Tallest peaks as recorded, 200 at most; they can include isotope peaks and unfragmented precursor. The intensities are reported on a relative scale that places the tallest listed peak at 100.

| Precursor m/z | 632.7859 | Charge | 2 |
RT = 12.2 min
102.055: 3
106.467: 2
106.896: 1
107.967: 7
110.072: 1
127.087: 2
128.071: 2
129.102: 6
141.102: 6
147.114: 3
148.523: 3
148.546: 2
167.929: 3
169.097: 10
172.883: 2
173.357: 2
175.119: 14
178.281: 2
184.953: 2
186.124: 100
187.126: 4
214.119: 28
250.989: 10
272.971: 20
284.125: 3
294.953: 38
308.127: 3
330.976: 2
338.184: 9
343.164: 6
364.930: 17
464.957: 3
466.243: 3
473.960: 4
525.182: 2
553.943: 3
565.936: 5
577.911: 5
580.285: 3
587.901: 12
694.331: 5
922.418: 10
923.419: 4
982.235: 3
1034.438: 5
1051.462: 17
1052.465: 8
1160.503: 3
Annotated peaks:
  102.055 E immonium
  175.119 y1+
  186.124 a2+
  187.126 a2+ isotope
  214.119 b2+
  338.184 y2+
  343.164 b3+
  466.243 y3+
  580.285 y4+
  694.331 y5+
  922.418 y7+
  923.419 y7+ isotope
  1034.438 y8-NH3+
  1051.462 y8+
  1052.465 y8+ isotope
Assignment: NVENNNNQYR (very strong, 99%)
Mods: none
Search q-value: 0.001
Observed mass: 1263.557 Da
Residues whose order the peaks leave open: N1-V2

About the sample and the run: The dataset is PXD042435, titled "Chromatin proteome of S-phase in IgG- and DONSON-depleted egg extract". The sample was obtained from Xenopus laevis. Recorded for this sample: material: egg extract replicating chromatin; fraction: band 04. The protein sample was treated with trypsin for digestion. Measured on Orbitrap Fusion Lumos.